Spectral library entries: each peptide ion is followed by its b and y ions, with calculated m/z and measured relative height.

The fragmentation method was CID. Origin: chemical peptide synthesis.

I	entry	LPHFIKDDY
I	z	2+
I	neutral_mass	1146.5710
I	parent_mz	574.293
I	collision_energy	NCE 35
mz           Height       label
======================================
182.081      1            y(1)
211.144      1            b(2)
297.108      1            y(2)
327.161      1            y(5)^2+
348.203      1            b(3)
400.695      1            y(6)^2+
412.135      1            y(3)
426.242      1            b(7)^2+
469.224      100          y(7)^2+
483.756      4            b(8)^2+
495.271      1            b(4)
517.751      6            y(8)^2+
540.230      1            y(4)
608.355      1            b(5)
653.314      3            y(5)
736.450      1            b(6)
800.383      4            y(6)
851.477      1            b(7)
937.441      2            y(7)
966.504      1            b(8)
1034.494     1            y(8)
$$$$

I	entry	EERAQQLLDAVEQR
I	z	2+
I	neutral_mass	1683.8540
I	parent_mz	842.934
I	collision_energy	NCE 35
mz           Height       label
======================================
259.092      1            b(2)
303.178      20           y(2)
415.194      4            b(3)
428.220      1            b(7)^2+
432.220      3            y(3)
472.264      1            y(8)^2+
486.231      1            b(4)
531.289      2            y(4)
536.293      1            y(9)^2+
542.275      1            b(9)^2+
577.794      1            b(10)^2+
600.323      1            y(10)^2+
602.326      97           y(5)
614.289      2            b(5)
627.328      1            b(11)^2+
635.841      1            y(11)^2+
691.849      1            b(12)^2+
713.892      31           y(12)^2+
717.353      9            y(6)
742.348      3            b(6)
778.413      77           y(13)^2+
830.437      6            y(7)
855.432      2            b(7)
943.521      7            y(8)
968.516      6            b(8)
1071.579     5            y(9)
1083.543     100          b(9)
1154.580     4            b(10)
1199.638     3            y(10)
1253.648     10           b(11)
1270.675     8            y(11)
1382.691     29           b(12)
1426.776     1            y(12)
1510.750     5            b(13)
1555.819     1            y(13)
$$$$

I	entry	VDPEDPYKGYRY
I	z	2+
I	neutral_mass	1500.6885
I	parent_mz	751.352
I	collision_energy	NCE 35
mz           Height       label
======================================
215.103      1            b(2)
312.155      2            b(3)
338.182      1            y(2)
425.216      1            y(6)^2+
441.198      1            b(4)
473.743      4            y(7)^2+
501.232      1            b(9)^2+
501.246      1            y(3)
531.256      7            y(8)^2+
556.225      2            b(5)
558.267      4            y(4)
595.777      1            y(9)^2+
644.304      100          y(10)^2+
653.278      1            b(6)
660.815      4            b(11)^2+
686.362      2            y(5)
701.817      3            y(11)^2+
816.341      1            b(7)
849.425      1            y(6)
944.436      1            b(8)
946.478      14           y(7)
1001.457     1            b(9)
1061.505     3            y(8)
1164.521     1            b(10)
1190.548     1            y(9)
1287.600     1            y(10)
$$$$

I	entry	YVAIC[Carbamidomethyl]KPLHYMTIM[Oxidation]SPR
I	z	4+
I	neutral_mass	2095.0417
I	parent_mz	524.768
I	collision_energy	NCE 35
mz           Height       label
======================================
175.119      2            y(1)
180.106      1            y(3)^2+
253.623      2            y(4)^2+
263.139      9            b(2)
272.172      1            y(2)
310.165      1            y(5)^2+
334.176      1            b(3)
359.204      9            y(3)
361.532      1            b(9)^3+
368.197      1            b(6)^2+
384.516      1            y(9)^3+
415.886      2            b(10)^3+
422.211      1            y(10)^3+
426.209      1            y(7)^2+
447.260      1            b(4)
454.562      1            y(11)^3+
459.567      2            b(11)^3+
473.265      1            b(8)^2+
493.249      4            b(12)^3+
497.260      4            y(12)^3+
506.239      21           y(4)
541.794      1            b(9)^2+
550.604      1            y(13)^3+
576.270      1            y(9)^2+
579.956      8            b(14)^3+
588.298      4            y(14)^3+
611.977      100          y(15)^3+
619.323      2            y(5)
623.326      1            b(10)^2+
632.812      1            y(10)^2+
641.317      1            b(16)^3+
645.000      7            y(16)^3+
681.339      2            y(11)^2+
688.846      2            b(11)^2+
720.371      4            y(6)
735.386      1            b(6)
739.370      21           b(12)^2+
745.386      1            y(12)^2+
795.912      8            b(13)^2+
825.402      1            y(13)^2+
832.439      1            b(7)
851.411      1            y(7)
869.430      1            b(14)^2+
881.944      1            y(14)^2+
912.946      1            b(15)^2+
917.462      1            y(15)^2+
945.523      1            b(8)
1014.475     1            y(8)
1082.582     1            b(9)
$$$$

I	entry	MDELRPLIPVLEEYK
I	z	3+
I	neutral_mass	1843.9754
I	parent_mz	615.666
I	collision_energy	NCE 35
mz           Height       label
======================================
220.113      1            y(3)^2+
247.075      2            b(2)
284.634      1            y(4)^2+
310.176      4            y(2)
323.155      1            b(5)^2+
341.176      1            y(5)^2+
371.681      1            b(6)^2+
376.117      1            b(3)
390.711      1            y(6)^2+
428.223      4            b(7)^2+
439.219      100          y(3)
439.237      100          y(7)^2+
484.765      37           b(8)^2+
489.201      1            b(4)
495.779      2            y(8)^2+
533.292      4            b(9)^2+
552.321      1            y(9)^2+
568.261      6            y(4)
582.826      4            b(10)^2+
600.847      2            y(10)^2+
639.368      2            b(11)^2+
645.302      2            b(5)
678.898      3            y(11)^2+
681.345      10           y(5)
703.889      1            b(12)^2+
735.440      4            y(12)^2+
742.355      1            b(6)
768.411      1            b(13)^2+
780.414      3            y(6)
799.961      15           y(13)^2+
849.942      1            b(14)^2+
855.439      8            b(7)
857.475      19           y(14)^2+
877.467      38           y(7)
968.523      41           b(8)
990.551      1            y(8)
1065.576     1            b(9)
1103.635     1            y(9)
1164.645     1            b(10)
1200.688     1            y(10)
1277.729     1            b(11)
1406.771     1            b(12)
$$$$

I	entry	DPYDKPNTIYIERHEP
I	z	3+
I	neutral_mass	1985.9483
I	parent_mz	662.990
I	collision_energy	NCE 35
mz           Height       label
======================================
213.087      3            b(2)
245.113      1            y(2)
269.640      11           y(4)^2+
310.140      1            b(5)^2+
334.162      1            y(5)^2+
376.150      18           b(3)
382.172      4            y(3)
390.704      8            y(6)^2+
415.688      2            b(7)^2+
466.211      8            b(8)^2+
472.235      24           y(7)^2+
491.177      28           b(4)
522.753      7            b(9)^2+
528.777      4            y(8)^2+
538.273      23           y(4)
579.301      3            y(9)^2+
619.272      53           b(5)
636.323      6            y(10)^2+
667.316      8            y(5)
684.849      41           y(11)^2+
716.325      2            b(6)
748.896      100          y(12)^2+
780.400      36           y(6)
803.399      13           b(13)^2+
806.410      59           y(13)^2+
830.368      31           b(7)
871.928      48           b(14)^2+
887.942      68           y(14)^2+
931.416      19           b(8)
936.450      97           b(15)^2+
936.468      97           y(15)^2+
943.463      73           y(7)
1044.500     13           b(9)
1056.547     3            y(8)
1157.595     2            y(9)
1207.563     5            b(10)
1271.638     1            y(10)
1320.647     1            b(11)
1368.691     1            y(11)
1449.690     3            b(12)
1496.786     1            y(12)
$$$$

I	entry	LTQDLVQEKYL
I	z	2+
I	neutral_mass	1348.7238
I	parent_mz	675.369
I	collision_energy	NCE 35
mz           Height       label
======================================
215.139      4            b(2)
295.165      53           y(2)
343.198      5            b(3)
390.219      1            y(6)^2+
423.260      38           y(3)
446.761      1            y(7)^2+
458.225      20           b(4)
504.274      3            y(8)^2+
528.290      9            b(9)^2+
552.303      40           y(4)
568.303      35           y(9)^2+
571.309      27           b(5)
609.822      82           b(10)^2+
618.827      21           y(10)^2+
670.377      1            b(6)
680.361      6            y(5)
779.430      45           y(6)
798.436      23           b(7)
892.514      20           y(7)
927.478      42           b(8)
1007.541     23           y(8)
1055.573     100          b(9)
1135.599     17           y(9)
1218.636     14           b(10)
1236.647     4            y(10)
$$$$

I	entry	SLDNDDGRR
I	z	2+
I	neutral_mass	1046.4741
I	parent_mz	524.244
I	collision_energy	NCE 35
mz           Height       label
======================================
175.119      12           y(1)
201.123      5            b(2)
252.138      17           y(4)^2+
309.651      3            y(5)^2+
316.150      3            b(3)
331.220      1            y(2)
366.673      100          y(6)^2+
388.242      31           y(3)
424.186      18           y(7)^2+
430.193      3            b(4)
437.188      2            b(8)^2+
480.728      6            y(8)^2+
503.268      19           y(4)
545.220      11           b(5)
618.295      1            y(5)
660.247      11           b(6)
717.269      1            b(7)
732.338      1            y(6)
847.365      1            y(7)
873.370      9            b(8)
960.449      1            y(8)
$$$$

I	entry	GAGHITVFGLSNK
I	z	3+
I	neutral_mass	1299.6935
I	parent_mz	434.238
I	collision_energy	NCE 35
mz           Height       label
======================================
129.066      1            b(2)
131.081      1            y(2)^2+
147.113      1            y(1)
162.077      1            b(4)^2+
174.598      1            y(3)^2+
186.087      1            b(3)
218.619      1            b(5)^2+
231.140      3            y(4)^2+
259.650      8            y(5)^2+
261.156      2            y(2)
269.143      1            b(6)^2+
318.677      15           b(7)^2+
323.146      1            b(4)
333.184      100          y(6)^2+
348.188      24           y(3)
382.719      2            y(7)^2+
392.211      46           b(8)^2+
420.722      10           b(9)^2+
436.230      1            b(5)
461.272      16           y(4)
477.264      13           b(10)^2+
518.293      73           y(5)
520.780      5            b(11)^2+
537.278      5            b(6)
558.314      1            y(10)^2+
577.801      1            b(12)^2+
586.825      9            y(11)^2+
622.343      1            y(12)^2+
636.346      48           b(7)
665.362      26           y(6)
764.430      1            y(7)
783.415      8            b(8)
840.436      3            b(9)
865.478      1            y(8)
953.520      1            b(10)
978.562      1            y(9)
1040.552     1            b(11)
$$$$